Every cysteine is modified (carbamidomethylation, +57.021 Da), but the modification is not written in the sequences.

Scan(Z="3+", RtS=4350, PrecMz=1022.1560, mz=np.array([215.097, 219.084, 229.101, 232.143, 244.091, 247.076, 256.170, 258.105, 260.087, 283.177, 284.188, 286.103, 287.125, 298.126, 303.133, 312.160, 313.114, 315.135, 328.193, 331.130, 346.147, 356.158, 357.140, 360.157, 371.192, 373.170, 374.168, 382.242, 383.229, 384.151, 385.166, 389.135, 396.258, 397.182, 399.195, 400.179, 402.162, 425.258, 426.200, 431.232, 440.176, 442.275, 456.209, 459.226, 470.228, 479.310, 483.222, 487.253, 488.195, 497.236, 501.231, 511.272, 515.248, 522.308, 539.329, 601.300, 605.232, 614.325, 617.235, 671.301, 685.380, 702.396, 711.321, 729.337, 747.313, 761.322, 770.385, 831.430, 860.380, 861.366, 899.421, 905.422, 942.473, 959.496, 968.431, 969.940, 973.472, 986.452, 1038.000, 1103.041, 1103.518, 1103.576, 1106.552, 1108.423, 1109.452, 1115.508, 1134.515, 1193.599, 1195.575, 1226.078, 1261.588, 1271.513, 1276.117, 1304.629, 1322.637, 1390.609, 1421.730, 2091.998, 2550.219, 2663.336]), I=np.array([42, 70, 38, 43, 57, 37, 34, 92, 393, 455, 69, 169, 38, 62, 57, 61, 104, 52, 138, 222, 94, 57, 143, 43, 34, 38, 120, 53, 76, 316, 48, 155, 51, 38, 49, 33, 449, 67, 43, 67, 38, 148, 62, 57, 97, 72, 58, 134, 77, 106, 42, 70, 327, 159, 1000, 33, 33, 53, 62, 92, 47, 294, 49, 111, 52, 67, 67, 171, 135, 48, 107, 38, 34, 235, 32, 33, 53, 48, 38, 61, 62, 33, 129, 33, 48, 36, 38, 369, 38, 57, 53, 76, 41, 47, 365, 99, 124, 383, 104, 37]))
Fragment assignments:
int PM 229.101
y2+ 232.143
int GDA 244.091
int DM 247.076
b3+ 260.087
int PGK 283.177
b4-H2O+ 313.114
y3-NH3+ 328.193
b4+ 331.130
int DMI 360.157
int DAAI 371.192
a5+ 374.168
b5-H2O+ 384.151
int IPGK 396.258
b5+ 402.162
y4-NH3+ 425.258
y4+ 442.275
int IVDM 459.226
a6+ 487.253
b6-H2O+ 497.236
int PGKPM 511.272
b6+ 515.248
y5-NH3+ 522.308
y5+ 539.329
b7+ 614.325
int PGKPMC 671.301
y6-NH3+ 685.380
y6+ 702.396
b8-H2O+ 711.321
b8+ 729.337
y7+ 831.430
b9+ 860.380
y15++ 905.422
y8-NH3+ 942.473
y8+ 959.496
b10+ 973.472
y18-NH3++ 1038.000
y19++ 1103.041
y9+ 1106.552
y10+ 1193.599
y21++ 1226.078
y11-H2O+ 1304.629
y11+ 1322.637
y12+ 1421.730
y18+ 2091.998
y22+ 2550.219
y23+ 2663.336
Best candidate: SGDAAIVDMIPGKPMCVESFQEYPPLGR
Probability: 0.99
Elemental formula: C134H210N34O42S3 | Calculated mass: 3063.4504 Da | Explained intensity: 70% | Bonds covered: 19 of 27 | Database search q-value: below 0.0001

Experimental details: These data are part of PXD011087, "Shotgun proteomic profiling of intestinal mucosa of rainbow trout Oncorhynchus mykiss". The sample was prepared from Oncorhynchus mykiss. Conditions of this sample: material: posterior intestinal mucosa; treatment: mock exposure (sterile tryptic soya broth); time: 3 days post exposure; extract: FASP tryptic digest. The digesting enzyme was trypsin. Instrument for these spectra: TripleTOF 5600.